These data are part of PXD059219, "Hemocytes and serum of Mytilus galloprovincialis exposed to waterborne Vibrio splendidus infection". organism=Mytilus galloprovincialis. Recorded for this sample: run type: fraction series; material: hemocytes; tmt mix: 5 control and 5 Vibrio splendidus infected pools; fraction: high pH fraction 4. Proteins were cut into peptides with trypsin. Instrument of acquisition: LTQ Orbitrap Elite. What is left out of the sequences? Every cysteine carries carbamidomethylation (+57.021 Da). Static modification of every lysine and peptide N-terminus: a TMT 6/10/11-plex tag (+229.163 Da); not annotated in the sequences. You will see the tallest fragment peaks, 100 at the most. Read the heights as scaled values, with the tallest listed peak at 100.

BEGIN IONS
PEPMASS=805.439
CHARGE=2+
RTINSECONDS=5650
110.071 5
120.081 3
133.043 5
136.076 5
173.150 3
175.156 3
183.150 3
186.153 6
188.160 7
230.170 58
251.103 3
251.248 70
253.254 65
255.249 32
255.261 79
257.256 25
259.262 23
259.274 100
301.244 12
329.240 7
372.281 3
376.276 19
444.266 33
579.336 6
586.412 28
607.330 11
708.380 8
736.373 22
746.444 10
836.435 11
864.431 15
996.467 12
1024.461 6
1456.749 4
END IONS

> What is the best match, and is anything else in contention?
#1 VDYEQCPIK (confidence 99%)

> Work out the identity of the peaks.
230.170 intact tag, 444.266 b2, 586.412 y3, 736.373 b4, 376.276 y1, 864.431 b5, 996.467 a6, 301.244 a1, 607.330 b3, 836.435 a5, 746.444 y4, 708.380 a4, 329.240 b1, 1024.461 b6, 579.336 a3, 133.043 imm. C(cam), 136.076 imm. Y

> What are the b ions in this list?
b1, b2, b3, b4, b5 and b6.